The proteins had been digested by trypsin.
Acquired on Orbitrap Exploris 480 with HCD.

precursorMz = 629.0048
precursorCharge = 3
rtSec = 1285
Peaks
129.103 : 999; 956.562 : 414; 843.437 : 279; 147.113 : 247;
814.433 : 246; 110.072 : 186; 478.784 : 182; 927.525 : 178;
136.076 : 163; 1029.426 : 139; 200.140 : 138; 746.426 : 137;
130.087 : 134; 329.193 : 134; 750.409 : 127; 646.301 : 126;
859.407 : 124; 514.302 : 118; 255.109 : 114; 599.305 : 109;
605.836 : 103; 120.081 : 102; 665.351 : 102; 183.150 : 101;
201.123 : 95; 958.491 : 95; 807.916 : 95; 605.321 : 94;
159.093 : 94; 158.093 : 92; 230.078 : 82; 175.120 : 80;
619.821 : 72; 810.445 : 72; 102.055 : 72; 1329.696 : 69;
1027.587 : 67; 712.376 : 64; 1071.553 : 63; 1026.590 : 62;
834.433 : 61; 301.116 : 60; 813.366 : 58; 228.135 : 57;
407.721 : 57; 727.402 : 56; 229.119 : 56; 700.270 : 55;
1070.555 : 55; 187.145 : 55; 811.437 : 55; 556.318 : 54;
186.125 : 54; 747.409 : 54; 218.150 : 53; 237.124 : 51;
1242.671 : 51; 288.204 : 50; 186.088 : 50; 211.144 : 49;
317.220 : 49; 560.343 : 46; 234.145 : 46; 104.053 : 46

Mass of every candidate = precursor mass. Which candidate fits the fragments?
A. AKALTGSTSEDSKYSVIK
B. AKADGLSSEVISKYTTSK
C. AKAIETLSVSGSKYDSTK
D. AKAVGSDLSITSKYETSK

Answer: B
Matches among the b and y ions: 4 for A, 18 for B, 4 for C and 6 for D.

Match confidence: 0.99
Explained peaks:
* 147.113 = y1 +K
* 234.145 = y2 +S
* 599.305 = y5 +YTT
* 727.402 = y6 +K
* 814.433 = y7 +S
* 407.721 = y7^2+
* 927.525 = y8 +I
* 1026.590 = y9 +V
* 1242.671 = y11 +SE
* 1329.696 = y12 +S
* 665.351 = y12^2+
* 750.409 = y14^2+ +GL
* 807.916 = y15^2+ +D
* 843.437 = y16^2+ +A
* 605.321 = y17^3+ +K
* 200.140 = b2 +AK
* 556.318 = b6
* 859.407 = b9 +SSE
* 958.491 = b10 +V
* 129.103 = y1-18
* 130.087 = y1-17
* 159.093 = y3-18^2+
* 834.433 = y16-18^2+
* 712.376 = b8-18
* 102.055 = imm E
* 136.076 = imm Y
* 1027.587 = y9 isotope